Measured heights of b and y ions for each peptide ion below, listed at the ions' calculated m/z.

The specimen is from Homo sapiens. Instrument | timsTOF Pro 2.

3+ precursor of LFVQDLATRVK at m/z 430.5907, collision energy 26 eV
402.282 66 y3
465.772 32 y8 2+
503.330 61 y4
515.306 44 y9 2+
574.367 91 y5
588.840 20 y10 2+
603.314 62 b5
687.451 43 y6
802.478 100 y7
930.537 55 y8
1029.605 31 y9

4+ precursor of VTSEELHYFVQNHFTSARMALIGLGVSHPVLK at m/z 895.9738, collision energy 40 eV
593.377 45 y5
659.325 17 b6
667.325 47 b11 2+
680.409 28 y6
792.876 49 b13 2+
836.499 64 y8
866.410 100 b14 2+
925.538 51 y18 2+
959.447 26 b8
1006.604 37 y10
1067.601 53 y20 2+
1205.584 25 b10
1288.142 29 b22 2+

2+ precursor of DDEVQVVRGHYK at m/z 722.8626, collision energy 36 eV
310.176 100 y2
360.104 43 b3
447.235 46 y3
459.172 49 b4
504.257 44 y4
587.231 42 b5
660.358 56 y5
686.299 61 b6
759.426 54 y6
858.494 26 y7
941.469 33 b8
986.553 47 y8
998.490 43 b9
1085.621 26 y9
1135.549 61 b10

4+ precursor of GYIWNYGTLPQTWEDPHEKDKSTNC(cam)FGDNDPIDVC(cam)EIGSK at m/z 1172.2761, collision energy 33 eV
520.255 25 b4
559.282 100 y10 2+
634.298 46 b5
759.841 82 y14 2+
797.362 49 b6
955.431 77 b8
1068.515 46 b9
1117.556 54 y10

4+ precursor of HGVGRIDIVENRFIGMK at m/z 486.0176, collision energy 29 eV
278.153 36 y2
368.198 100 b7 2+
424.741 36 b8 2+
433.239 42 y7 2+
448.259 25 y4
497.761 41 y8 2+
603.837 38 y10 2+
747.402 19 b13 2+
751.428 19 y6
832.455 48 b15 2+
848.474 20 b8
865.471 14 y7
994.514 11 y8
1093.582 15 y9

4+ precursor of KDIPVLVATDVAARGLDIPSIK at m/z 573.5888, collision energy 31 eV
333.713 7 b6 2+
357.213 52 b3
444.282 34 y4
526.803 50 b10 2+
535.322 45 y10 2+
553.334 45 b5
557.366 100 y5
570.840 65 y11 2+
620.375 40 y12 2+
666.419 77 b6
672.393 31 y6
677.888 57 y13 2+
725.425 54 b14 2+
728.412 74 y14 2+
763.930 67 y15 2+
765.487 25 b7
813.465 45 y16 2+
836.524 13 b8
842.498 28 y8
998.599 9 y9
1052.599 19 b10
1239.742 28 y12

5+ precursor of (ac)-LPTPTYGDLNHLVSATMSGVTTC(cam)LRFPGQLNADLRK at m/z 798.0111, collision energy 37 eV
358.706 86 y6 2+
415.248 92 y7 2+
416.298 55 y3
531.325 43 y4
556.315 58 y10 2+
602.362 57 y5
629.849 80 y11 2+
707.899 94 y12 2+
716.405 86 y6
764.441 77 y13 2+
829.489 51 y7
844.457 100 y14 2+
861.938 68 b16 2+
894.981 83 y15 2+
945.504 84 y16 2+
995.039 39 y17 2+
999.485 75 b19 2+
1023.549 55 y18 2+
1111.622 37 y10
1132.586 31 y20 2+
1183.109 55 y21 2+
1258.690 36 y11
1311.678 41 y24 2+

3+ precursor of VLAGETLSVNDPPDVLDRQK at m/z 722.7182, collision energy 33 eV
213.160 23 b2
284.197 34 b3
330.195 16 y5 2+
341.218 18 b4
379.730 19 y6 2+
431.272 18 y3
470.261 27 b5
485.769 36 y8 2+
534.296 100 y9 2+
546.299 34 y4
571.309 10 b6
648.831 23 y11 2+
659.383 18 y5
684.393 20 b7
698.365 31 y12 2+
741.881 55 y13 2+
758.452 11 y6
771.425 17 b8
798.423 33 y14 2+
848.947 16 y15 2+
870.493 10 b9
873.479 15 y7
913.468 43 y16 2+
941.979 60 y17 2+
970.532 16 y8
977.497 91 y18 2+
1034.039 20 y19 2+
1067.584 46 y9
1099.563 17 b11
1182.611 14 y10
1196.616 9 b12
1296.654 15 y11
1482.755 13 y13
1696.886 15 y15